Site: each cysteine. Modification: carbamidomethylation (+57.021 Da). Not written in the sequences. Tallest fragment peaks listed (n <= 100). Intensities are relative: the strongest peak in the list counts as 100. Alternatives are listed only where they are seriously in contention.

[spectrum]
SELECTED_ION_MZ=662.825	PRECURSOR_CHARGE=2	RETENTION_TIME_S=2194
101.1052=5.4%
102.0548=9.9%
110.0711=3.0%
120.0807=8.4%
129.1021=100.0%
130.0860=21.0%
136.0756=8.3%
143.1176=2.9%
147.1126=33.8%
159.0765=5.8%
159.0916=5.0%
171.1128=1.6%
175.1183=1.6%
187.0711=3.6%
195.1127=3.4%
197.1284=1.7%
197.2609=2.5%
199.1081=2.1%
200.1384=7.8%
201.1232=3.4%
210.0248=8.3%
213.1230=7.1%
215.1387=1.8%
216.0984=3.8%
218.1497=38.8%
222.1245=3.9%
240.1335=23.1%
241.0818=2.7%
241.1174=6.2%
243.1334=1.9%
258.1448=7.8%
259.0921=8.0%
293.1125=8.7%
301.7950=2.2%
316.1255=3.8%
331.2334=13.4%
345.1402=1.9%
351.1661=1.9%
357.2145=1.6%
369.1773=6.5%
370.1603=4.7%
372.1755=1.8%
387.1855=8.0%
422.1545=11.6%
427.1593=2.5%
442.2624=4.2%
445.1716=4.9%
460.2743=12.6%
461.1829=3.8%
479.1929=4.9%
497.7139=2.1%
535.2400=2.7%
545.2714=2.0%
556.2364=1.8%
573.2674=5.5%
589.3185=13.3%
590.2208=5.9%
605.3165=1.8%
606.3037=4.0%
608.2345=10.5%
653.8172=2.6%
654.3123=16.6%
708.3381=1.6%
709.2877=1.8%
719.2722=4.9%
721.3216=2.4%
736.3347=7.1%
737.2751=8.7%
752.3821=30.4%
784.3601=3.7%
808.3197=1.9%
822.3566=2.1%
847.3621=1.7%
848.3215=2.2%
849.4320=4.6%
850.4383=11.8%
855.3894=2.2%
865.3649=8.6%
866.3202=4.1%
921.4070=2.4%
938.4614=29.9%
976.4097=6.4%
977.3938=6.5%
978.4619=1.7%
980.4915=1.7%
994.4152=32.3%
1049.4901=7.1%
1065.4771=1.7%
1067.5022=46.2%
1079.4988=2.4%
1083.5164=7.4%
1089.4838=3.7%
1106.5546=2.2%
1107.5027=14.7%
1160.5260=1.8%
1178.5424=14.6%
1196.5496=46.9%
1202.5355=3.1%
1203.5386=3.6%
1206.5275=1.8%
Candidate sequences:
- KEEWYEEIAK	99%
Intensity explained: 81%
From protein: Protein phosphatase 2C homolog 2 (SMACR_06516, A0A8S8ZGC1)
Protein positions: 301-310
Observed mass: 1323.635 Da
Fragment assignments: y_1+ 147.1126 | y_2+ 218.1497 | y_3+ 331.2334 | y_4+ 460.2743 | y_5+ 589.3185 | y_6+ 752.3821 | y_7+ 938.4614 | y_8+ 1067.5022 | y_9+ 1196.5496 | b_2+ 258.1448 | b_3+ 387.1855 | b_4+ 573.2674 | b_5+ 736.3347 | b_6+ 865.3649 | b_7+ 994.4152 | b_7++ 497.7139 | b_8+ 1107.5027 | b_9+ 1178.5424 | y_1-H2O+ 129.1021 | y_1-NH3+ 130.0860 | y_2-H2O+ 200.1384 | y_2-NH3+ 201.1232 | y_4-H2O+ 442.2624 | y_8-H2O+ 1049.4901 | b_2-H2O+ 240.1335 | b_2-NH3+ 241.1174 | b_3-H2O+ 369.1773 | b_3-NH3+ 370.1603 | b_4-NH3+ 556.2364 | b_6-H2O+ 847.3621 | b_7-H2O+ 976.4097 | b_7-NH3+ 977.3938 | b_8-H2O+ 1089.4838 | b_9-H2O+ 1160.5260 | a_4+ 545.2714 | a_5+ 708.3381 | a_8+ 1079.4988 | precursor-H2O++ 653.8172 | precursor-NH3++ 654.3123 | int(EI-CO) 215.1387 | int(EE-H2O) 241.0818 | int(EI) 243.1334 | int(EE) 259.0921 | int(YE) 293.1125 | int(EEI) 372.1755 | int(YEE) 422.1545 | int(EEW-H2O) 427.1593 | int(EEW) 445.1716 | int(EWY-H2O) 461.1829 | int(EWY) 479.1929 | int(YEEI) 535.2400 | int(EEWY) 608.2345 | Imm-E 102.0548 | Imm-Y 136.0756 | Imm-W 159.0916

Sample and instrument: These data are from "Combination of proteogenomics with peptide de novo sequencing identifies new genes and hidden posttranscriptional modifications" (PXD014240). The sample material stems from Sordaria macrospora. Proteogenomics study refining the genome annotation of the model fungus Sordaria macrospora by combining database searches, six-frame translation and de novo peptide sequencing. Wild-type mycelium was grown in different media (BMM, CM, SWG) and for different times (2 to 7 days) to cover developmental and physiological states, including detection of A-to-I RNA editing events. Recorded for this sample: strain: R19027 (wild type); genotype: wild type; genome: PRJNA391581; material: mycelium; time: 7 days; medium: BMM liquid medium; method: trypsin digestion, pH 8. The peptides come from proteins digested with trypsin.